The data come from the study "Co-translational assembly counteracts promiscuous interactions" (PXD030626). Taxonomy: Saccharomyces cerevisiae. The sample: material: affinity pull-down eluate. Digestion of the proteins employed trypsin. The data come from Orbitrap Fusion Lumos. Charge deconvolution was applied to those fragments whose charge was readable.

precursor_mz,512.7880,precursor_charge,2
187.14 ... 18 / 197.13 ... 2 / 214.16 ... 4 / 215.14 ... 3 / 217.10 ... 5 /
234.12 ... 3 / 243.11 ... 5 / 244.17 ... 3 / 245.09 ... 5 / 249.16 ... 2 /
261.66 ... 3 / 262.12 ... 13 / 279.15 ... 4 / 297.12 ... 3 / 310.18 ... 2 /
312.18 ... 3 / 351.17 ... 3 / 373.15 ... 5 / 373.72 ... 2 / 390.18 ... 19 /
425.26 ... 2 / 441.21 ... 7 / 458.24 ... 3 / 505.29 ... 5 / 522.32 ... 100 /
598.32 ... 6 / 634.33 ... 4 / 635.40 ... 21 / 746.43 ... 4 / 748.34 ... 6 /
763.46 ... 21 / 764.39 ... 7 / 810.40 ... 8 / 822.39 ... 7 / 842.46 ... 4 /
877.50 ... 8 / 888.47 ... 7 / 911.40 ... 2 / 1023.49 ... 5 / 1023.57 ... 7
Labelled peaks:
mz,ion
312.18,y2
425.26,y3
522.32,y4
261.66,y4^2+
635.40,y5
763.46,y6
877.50,y7
262.12,b2
390.18,b3
505.29,y4-17
746.43,y6-17
373.72,y6-17^2+
245.09,b2-17
373.15,b3-17
234.12,a2
243.11,int. NQ
First choice: FNQIPLHR
Estimated confidence: 0.99
Molecular formula: C47H73N15O11
Monoisotopic mass: 1023.5614 Da
Share of listed intensity explained: 64%
Cleavages seen: 6 of 7
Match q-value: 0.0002
Precursor neutral mass: 1023.561 Da